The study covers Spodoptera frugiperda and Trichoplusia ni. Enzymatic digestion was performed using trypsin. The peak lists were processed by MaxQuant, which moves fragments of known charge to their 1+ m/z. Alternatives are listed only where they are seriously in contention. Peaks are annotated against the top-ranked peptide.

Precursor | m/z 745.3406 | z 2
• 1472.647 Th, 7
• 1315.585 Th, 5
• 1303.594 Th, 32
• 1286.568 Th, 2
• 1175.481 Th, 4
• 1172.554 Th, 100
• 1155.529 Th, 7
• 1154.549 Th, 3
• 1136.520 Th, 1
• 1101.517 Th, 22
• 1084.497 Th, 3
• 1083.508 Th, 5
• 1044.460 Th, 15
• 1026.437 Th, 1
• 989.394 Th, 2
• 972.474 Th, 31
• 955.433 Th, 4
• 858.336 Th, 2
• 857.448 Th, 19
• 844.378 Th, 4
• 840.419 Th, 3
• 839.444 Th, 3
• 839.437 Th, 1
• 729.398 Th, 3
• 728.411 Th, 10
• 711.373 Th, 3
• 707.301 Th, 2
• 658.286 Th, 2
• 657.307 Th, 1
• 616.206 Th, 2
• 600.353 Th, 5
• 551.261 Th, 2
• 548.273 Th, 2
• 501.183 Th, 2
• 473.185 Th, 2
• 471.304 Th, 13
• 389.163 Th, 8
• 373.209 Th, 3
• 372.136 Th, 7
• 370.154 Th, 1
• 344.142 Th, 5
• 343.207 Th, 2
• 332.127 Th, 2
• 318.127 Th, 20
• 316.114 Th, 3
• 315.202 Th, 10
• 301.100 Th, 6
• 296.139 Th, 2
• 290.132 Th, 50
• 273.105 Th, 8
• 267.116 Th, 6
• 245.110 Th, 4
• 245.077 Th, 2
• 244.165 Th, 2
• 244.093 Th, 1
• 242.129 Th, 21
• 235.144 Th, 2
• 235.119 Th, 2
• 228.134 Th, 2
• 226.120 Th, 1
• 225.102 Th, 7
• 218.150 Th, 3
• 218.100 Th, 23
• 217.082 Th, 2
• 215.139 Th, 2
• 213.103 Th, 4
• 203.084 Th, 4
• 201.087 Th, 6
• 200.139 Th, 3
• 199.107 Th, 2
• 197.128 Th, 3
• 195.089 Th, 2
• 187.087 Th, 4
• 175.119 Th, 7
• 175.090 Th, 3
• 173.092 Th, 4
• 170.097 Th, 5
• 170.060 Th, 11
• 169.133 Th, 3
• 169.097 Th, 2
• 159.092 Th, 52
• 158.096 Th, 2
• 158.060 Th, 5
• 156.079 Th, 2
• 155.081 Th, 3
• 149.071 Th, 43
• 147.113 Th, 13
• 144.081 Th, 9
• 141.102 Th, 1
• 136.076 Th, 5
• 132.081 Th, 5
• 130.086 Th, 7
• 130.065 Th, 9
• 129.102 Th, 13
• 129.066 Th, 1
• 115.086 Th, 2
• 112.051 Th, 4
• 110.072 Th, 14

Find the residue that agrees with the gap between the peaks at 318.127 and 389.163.
Observed difference: 71.036. Matching residue: alanine (A). Residue mass: 71.037.

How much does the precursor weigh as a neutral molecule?
Using (m/z − 1.00728) × 2, the mass is 1488.667 Da.

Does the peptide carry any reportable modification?
Negative.

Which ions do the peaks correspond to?
- 147.113: y1 +K
- 218.150: y2 +A
- 315.202: y3 +P
- 471.304: y4 +R
- 600.353: y5 +E
- 728.411: y6 +Q
- 857.448: y7 +E
- 972.474: y8 +D
- 1101.517: y9 +E
- 551.261: y9^2
- 1172.554: y10 +A
- 1303.594: y11 +M
- 318.127: b2 +WM
- 389.163: b3 +A
- 1175.481: b9
- 129.102: y1-H2O
- 130.086: y1-NH3
- 200.139: y2-H2O
- 711.373: y6-NH3
- 839.437: y7-H2O
- 840.419: y7-NH3
- 1083.508: y9-H2O
- 1084.497: y9-NH3
- 1154.549: y10-H2O
- 1155.529: y10-NH3
- 1286.568: y11-NH3
- 290.132: a2
- 141.102: internal PA-CO
- 169.097: internal PA
- 173.092: internal AE-CO
- 175.090: internal MA-CO
- 201.087: internal AE
- 203.084: internal MA
- 217.082: internal ED-CO
- 245.077: internal ED
- 316.114: internal AED
- 332.127: internal MAE
- 159.092: imm W

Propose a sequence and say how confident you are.
- WMAEDEQERPAK	99%